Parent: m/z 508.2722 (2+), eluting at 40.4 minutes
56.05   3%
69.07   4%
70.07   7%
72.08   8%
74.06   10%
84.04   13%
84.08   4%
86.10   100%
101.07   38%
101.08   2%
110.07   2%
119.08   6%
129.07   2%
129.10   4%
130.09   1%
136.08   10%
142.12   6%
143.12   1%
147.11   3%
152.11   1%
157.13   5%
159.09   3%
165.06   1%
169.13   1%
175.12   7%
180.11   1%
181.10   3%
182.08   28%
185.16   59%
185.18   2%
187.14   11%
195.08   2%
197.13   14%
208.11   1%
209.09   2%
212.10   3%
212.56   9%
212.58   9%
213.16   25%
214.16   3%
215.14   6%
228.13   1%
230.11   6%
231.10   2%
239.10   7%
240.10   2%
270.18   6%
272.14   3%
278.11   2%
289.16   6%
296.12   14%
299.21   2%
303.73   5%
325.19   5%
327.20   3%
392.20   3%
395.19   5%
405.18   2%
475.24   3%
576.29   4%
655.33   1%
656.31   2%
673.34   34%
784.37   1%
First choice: ITQPTWNR - 0.99
PTMs: none; Theoretical neutral mass: 1014.5247 Da; Explained intensity: 50%; Measured neutral mass: 1014.530 Da
Assignments: y1 (175.12) | y2 (289.16) | y3 (475.24) | y4 (576.29) | y5 (673.34) | b2 (215.14) | y2-NH3 (272.14) | y5-H2O (655.33) | y5-NH3 (656.31) | y6-NH3 (784.37) | y6-H2O++ (392.20) | b2-H2O (197.13) | b3-H2O (325.19) | a2 (187.14) | imm(P) (70.07) | imm(T) (74.06) | imm(Q-NH3) (84.04) | imm(L/I) (86.10) | imm(Q) (101.07) | imm(W) (159.09)

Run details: Sample from Fructobacillus tropaeoli. Sample conditions: strain: CRL 2034; material: cell-free extract; medium: MRSf; time: 24 h growth; extract: size-exclusion chromatography selenium peak fraction, trypsin digest. enzyme=trypsin. Mass spectrometer Q Exactive HF, fragmentation HCD.